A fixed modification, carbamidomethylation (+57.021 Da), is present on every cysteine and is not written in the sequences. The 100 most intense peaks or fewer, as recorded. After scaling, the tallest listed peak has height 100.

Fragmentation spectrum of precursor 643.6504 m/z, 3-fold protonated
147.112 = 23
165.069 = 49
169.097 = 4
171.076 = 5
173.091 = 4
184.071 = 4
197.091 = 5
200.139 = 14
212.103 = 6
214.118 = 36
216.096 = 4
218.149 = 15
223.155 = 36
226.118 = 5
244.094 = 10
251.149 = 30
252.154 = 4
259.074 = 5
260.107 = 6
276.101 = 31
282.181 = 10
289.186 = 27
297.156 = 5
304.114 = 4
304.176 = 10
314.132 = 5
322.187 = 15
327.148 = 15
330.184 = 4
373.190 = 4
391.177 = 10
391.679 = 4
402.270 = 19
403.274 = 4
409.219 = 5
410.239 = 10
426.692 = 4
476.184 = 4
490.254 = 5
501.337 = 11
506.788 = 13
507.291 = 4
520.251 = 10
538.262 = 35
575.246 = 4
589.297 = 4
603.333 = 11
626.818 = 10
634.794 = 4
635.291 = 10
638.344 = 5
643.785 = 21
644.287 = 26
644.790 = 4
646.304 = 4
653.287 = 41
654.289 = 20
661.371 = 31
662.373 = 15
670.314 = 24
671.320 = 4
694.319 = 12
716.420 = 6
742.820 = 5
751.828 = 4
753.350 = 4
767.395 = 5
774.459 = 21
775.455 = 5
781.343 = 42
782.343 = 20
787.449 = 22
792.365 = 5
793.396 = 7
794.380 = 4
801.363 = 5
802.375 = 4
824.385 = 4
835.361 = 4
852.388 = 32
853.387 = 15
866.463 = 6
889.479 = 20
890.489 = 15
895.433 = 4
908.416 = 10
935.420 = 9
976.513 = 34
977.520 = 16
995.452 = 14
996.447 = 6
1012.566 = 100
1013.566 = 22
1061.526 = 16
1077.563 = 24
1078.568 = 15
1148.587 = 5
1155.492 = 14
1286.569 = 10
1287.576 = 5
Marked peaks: 147.11: y1, 218.15: y2, 289.19: y3, 402.27: y4, 501.34: y5, 661.37: y6, 774.46: y7, 889.48: y8, 976.51: y9, 1077.56: y10, 1148.59: y11, 251.15: b2, 322.19: b3, 409.22: b4, 538.26: b5, 653.29: b6, 327.15: b6^2+, 781.34: b7, 391.18: b7^2+, 852.39: b8, 426.69: b8^2+, 1155.49: b11, 634.79: b12^2+, 200.14: y2-H2O, 304.18: b3-H2O, 520.25: b5-H2O, 835.36: b8-NH3, 935.42: b9-H2O, 223.16: a2, 753.35: a7, 824.39: a8, 173.09: int AT, 216.10: int DQ-CO, 244.09: int DQ, 260.11: int CV, 304.11: int TSD, 373.19: int LCV, 476.18: int SDLC, 252.15: b2 iso1, 391.68: b7^2+ iso1, 403.27: y4 iso1, 654.29: b6 iso1, 662.37: y6 iso1, 782.34: b7 iso1, 853.39: b8 iso1, 890.49: y8 iso1, 977.52: y9 iso1, 1078.57: y10 iso1
Candidate peptides: {"HIASEDQATSDLCVIAAK": 0.99}
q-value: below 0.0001 | Order not shown by the fragments: H1-I2
Likely co-fragmented peptide: M[+15.9949]QPQAIIDEVK, 2+, precursor 644.33. Ions: 276.10: b2, 490.25: y4, 603.33: y5, 716.42: y6, 1012.57: y9

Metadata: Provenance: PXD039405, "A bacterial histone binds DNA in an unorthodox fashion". The sample: organism: Bdellovibrio bacteriovorus; material: cells; extract: whole cell extract; method: Q Exactive, HCD, 120 min gradient. Proteins were proteolysed with trypsin. Fragmentation technique: HCD.